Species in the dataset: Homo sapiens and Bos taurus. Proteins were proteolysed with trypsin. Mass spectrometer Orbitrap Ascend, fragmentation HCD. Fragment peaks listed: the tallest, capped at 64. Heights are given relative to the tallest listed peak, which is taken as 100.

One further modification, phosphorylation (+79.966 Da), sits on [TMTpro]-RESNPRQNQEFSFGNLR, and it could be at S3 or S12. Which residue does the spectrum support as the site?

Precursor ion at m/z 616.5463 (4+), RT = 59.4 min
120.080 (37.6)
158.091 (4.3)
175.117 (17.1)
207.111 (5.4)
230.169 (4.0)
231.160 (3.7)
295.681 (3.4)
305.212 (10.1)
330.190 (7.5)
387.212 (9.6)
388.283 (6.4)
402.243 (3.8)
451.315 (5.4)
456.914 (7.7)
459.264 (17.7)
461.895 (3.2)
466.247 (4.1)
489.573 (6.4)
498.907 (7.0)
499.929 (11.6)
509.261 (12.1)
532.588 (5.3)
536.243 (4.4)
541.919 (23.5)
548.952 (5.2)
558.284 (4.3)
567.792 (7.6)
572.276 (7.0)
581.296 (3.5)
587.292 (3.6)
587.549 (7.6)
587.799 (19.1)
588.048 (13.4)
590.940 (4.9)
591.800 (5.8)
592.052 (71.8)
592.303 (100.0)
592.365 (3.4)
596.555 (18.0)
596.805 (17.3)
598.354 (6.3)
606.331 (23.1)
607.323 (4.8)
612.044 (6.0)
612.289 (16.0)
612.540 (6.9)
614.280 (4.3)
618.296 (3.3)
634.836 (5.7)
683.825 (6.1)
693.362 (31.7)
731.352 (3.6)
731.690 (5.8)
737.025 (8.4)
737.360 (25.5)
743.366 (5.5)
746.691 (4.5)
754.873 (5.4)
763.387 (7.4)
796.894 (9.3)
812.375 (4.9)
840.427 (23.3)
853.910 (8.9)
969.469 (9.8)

Agreement with b10+++ at 541.919, y6 at 693.362 and y7 at 840.427 is found for S3 but not for S12. So it is S3: [TMTpro]-RES[Phospho]NPRQNQEFSFGNLR.

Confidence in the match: 0.99
Matched peaks: 175.12 is y1 | 402.24 is y3 | 459.26 is y4 | 606.33 is y5 | 693.36 is y6 | 840.43 is y7 | 969.47 is y8 | 796.89 is y13++ | 853.91 is y14++ | 231.16 is b1++ | 295.68 is b2++ | 683.83 is b8++ | 498.91 is b9+++ | 812.38 is b10++ | 541.92 is b10+++ | 590.94 is b11+++ | 158.09 is y1-NH3 | 330.19 is b3-H3PO4++ | 387.21 is b4-H3PO4++ | 618.30 is b7-NH3++ | 634.84 is b8-H3PO4++ | 763.39 is b10-H3PO4++ | 592.05 is prec-H3PO4++++ | 612.04 is prec-H2O++++ | 612.29 is prec-NH3++++ | 120.08 is immonium F | 305.21 is whole tag | 592.30 is prec-H3PO4++++ isotope | 612.54 is prec-NH3++++ isotope